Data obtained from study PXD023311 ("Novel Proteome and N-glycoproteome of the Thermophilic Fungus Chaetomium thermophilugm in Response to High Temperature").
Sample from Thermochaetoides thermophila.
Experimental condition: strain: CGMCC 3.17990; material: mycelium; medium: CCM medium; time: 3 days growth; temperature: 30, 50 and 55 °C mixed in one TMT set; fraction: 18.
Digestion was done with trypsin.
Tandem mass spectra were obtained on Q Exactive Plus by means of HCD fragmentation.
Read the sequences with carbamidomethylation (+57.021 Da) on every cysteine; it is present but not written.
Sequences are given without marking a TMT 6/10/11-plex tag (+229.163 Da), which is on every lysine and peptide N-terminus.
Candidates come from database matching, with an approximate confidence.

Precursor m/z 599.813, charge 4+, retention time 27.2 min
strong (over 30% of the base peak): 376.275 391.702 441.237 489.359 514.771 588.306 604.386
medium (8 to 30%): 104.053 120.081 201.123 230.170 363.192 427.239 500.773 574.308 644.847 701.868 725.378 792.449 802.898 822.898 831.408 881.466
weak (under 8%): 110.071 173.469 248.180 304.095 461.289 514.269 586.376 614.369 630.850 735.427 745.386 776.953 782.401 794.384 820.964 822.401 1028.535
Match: ETGAHGVFFLNSN[Deamidated]GMDIK
Posterior probability: 0.98
Mods: deamidation on N13; Elemental formula: C101[13C]8H168N24[15N]2O32S; Intensity explained: 87%; Bond coverage: 13 of 17; Protein's organism: Chaetomium thermophilum; Precursor neutral mass: 2395.223 Da; Order taken from the database: E1-H5
Peak assignments:
376.275  y(1)
489.359  y(2)
604.386  y(3)
735.427  y(4)
792.449  y(5)
725.378  b(5)
363.192  b(5)++
782.401  b(6)
391.702  b(6)++
881.466  b(7)
441.237  b(7)++
1028.535  b(8)
514.771  b(8)++
588.306  b(9)++
644.847  b(10)++
701.868  b(11)++
745.386  b(12)++
802.898  b(13)++
831.408  b(14)++
586.376  y(3)-H2O
794.384  b(13)-NH3++
822.401  b(14)-H2O++
822.898  b(14)-NH3++
304.095  internal N[Deamidated]GM
104.053  Imm-M
110.071  Imm-H
120.081  Imm-F
230.170  whole tag